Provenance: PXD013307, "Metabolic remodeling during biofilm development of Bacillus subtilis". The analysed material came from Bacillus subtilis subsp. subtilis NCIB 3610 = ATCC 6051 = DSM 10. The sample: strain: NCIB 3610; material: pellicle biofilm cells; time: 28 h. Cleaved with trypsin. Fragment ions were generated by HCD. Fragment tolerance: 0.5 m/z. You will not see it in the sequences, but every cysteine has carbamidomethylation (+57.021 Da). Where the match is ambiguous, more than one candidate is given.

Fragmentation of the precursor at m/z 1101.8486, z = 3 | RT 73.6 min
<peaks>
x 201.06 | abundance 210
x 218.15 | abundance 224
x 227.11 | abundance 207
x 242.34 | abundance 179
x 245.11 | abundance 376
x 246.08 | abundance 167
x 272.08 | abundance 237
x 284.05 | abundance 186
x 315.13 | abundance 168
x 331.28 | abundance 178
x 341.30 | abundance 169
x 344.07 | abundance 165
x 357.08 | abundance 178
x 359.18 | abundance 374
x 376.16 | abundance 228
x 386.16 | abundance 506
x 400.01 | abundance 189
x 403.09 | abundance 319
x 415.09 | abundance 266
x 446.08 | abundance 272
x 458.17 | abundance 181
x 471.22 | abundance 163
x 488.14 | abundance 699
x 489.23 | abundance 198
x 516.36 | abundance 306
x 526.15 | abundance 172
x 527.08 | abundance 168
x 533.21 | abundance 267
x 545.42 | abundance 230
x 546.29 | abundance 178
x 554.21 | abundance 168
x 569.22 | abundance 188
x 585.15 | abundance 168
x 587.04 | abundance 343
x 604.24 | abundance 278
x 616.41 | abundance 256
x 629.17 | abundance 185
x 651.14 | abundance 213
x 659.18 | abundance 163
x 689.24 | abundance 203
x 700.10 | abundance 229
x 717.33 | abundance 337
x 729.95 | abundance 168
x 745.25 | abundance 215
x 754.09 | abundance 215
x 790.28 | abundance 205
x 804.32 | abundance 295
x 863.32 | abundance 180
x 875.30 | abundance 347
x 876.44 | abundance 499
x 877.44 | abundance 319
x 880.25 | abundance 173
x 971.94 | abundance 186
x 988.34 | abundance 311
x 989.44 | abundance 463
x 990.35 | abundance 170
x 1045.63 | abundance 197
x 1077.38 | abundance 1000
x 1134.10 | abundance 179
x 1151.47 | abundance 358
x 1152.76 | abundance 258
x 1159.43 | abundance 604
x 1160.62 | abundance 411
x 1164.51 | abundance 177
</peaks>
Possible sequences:
  AEAPCQFALYPMNEPDYM(ox)GLIMEAVDIAK, tentative, 50%
  AEAPCQFALYPM(ox)NEPDYMGLIMEAVDIAK, tentative, 40%
Too few site-determining ions to place the modification firmly.
Source protein: Putative HMP/thiamine-binding protein YkoF (ykoF, O34911)
Protein positions: 113-141
Protein's organism: Bacillus subtilis
Observed mass: 3302.524 Da
Fragment assignments (top candidate): b2 201.06 | y2 218.15 | b3 272.08 | y3 331.28 | y4 446.08 | y5 545.42 | y6 616.41 | a6 629.17 | y7 745.25 | b7 804.32 | b8 875.30 | y8 876.44 | y8 M+1 877.44 | b9 988.34 | y9 989.44 | y9 M+1 990.35 | y19++ 1077.38 | b10 1151.47 | y11 1159.43 | y11 M+1 1160.62